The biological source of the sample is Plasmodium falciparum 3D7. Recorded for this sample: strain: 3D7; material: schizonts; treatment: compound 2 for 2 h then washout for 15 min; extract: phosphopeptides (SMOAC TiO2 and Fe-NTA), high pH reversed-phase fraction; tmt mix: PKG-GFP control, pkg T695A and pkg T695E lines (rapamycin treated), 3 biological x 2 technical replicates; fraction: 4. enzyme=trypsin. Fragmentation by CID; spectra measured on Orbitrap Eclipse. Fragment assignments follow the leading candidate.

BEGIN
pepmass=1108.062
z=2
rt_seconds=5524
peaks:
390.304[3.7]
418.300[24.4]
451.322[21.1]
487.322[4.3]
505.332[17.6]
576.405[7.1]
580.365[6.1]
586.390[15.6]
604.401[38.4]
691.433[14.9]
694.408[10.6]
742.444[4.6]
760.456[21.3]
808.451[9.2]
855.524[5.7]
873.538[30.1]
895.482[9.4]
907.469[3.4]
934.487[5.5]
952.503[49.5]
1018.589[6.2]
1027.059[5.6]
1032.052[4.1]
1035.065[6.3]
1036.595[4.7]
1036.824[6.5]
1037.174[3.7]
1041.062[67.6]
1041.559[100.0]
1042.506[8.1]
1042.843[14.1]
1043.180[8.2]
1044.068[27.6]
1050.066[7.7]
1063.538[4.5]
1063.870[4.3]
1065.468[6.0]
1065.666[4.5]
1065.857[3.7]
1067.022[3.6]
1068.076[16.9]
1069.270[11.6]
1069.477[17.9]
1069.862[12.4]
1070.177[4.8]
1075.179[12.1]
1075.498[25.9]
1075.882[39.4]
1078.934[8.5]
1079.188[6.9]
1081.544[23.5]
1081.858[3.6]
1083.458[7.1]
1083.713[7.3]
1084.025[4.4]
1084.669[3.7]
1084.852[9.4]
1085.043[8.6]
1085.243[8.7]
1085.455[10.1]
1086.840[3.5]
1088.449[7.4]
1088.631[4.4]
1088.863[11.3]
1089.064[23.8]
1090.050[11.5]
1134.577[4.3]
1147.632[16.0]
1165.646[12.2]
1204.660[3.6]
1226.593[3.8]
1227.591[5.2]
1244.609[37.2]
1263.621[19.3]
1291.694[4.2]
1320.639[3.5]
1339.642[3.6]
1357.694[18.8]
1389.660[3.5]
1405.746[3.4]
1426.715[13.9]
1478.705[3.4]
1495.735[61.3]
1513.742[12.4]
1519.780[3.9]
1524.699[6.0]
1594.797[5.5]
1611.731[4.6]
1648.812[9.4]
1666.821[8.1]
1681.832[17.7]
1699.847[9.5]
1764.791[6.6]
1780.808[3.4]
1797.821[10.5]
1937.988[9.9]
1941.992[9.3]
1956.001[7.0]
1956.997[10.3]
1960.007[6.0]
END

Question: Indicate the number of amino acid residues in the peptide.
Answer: Length: 14 residues.

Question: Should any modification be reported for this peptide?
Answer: Yes. What should be reported: a TMTpro tag on the N-terminus, phosphorylation on S5 and a TMTpro tag on K14.

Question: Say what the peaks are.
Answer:
  451.322 y1
  580.365 y2
  694.408 y3
  808.451 y4
  895.482 y5
  952.503 y6
  1081.544 y7
  1244.609 y8
  1357.694 y9
  1524.699 y10
  1611.731 y11
  1797.821 y13
  418.300 b1
  505.332 b2
  604.401 b3
  691.433 b4
  1134.577 b7
  1263.621 b8
  1320.639 b9
  1764.791 b13
  934.487 y6-H2O
  1063.538 y7-H2O
  1226.593 y8-H2O
  1227.591 y8-NH3
  1426.715 y10-H3PO4
  1513.742 y11-H3PO4
  1699.847 y13-H3PO4
  1780.808 y13-NH3
  487.322 b2-H2O
  586.390 b3-H2O
  760.456 b5-H3PO4
  873.538 b6-H3PO4
  1036.595 b7-H3PO4
  1165.646 b8-H3PO4
  1389.660 b10-H2O
  1666.821 b13-H3PO4
  390.304 a1
  576.405 a3

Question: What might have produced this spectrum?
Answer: (+304.21)-LSVSS(+79.97)IYEGSNNEK(+304.21) (99%)

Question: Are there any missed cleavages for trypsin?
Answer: The peptide contains none.